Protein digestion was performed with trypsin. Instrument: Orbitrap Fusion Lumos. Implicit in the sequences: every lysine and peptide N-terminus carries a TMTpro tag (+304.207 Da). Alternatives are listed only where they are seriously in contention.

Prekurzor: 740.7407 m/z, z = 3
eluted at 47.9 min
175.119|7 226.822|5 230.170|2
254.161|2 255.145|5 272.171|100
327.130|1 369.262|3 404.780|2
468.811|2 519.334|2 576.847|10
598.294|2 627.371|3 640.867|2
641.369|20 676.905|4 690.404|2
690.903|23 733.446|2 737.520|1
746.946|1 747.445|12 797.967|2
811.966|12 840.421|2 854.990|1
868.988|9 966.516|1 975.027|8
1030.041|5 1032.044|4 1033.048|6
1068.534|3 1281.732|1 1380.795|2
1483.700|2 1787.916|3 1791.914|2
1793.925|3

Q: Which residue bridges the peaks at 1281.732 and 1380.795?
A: Taking the difference yields 99.063, in agreement with valine (V), residue mass 99.068.

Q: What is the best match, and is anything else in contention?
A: KAQTDEVLENPDPR
Conf.: very strong

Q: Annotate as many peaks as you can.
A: y1 175.12 | y2-H2O 254.16 | y2-NH3 255.15 | y2 272.17 | int. NPD 327.13 | b1++ 369.26 | b2++ 404.78 | b3++ 468.81 | b4++ 519.33 | b5++ 576.85 | y5 598.29 | b6++ 641.37 | b7++ 690.90 | b1 737.52 | b8++ 747.45 | b9++ 811.97 | y7 840.42 | b10++ 868.99 | b12-NH3++ 966.52 | b12++ 975.03 | y9 1068.53 | b6 1281.73 | b7 1380.80 | y13 1483.70

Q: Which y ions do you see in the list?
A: y1, y2, y5, y7, y9 and y13.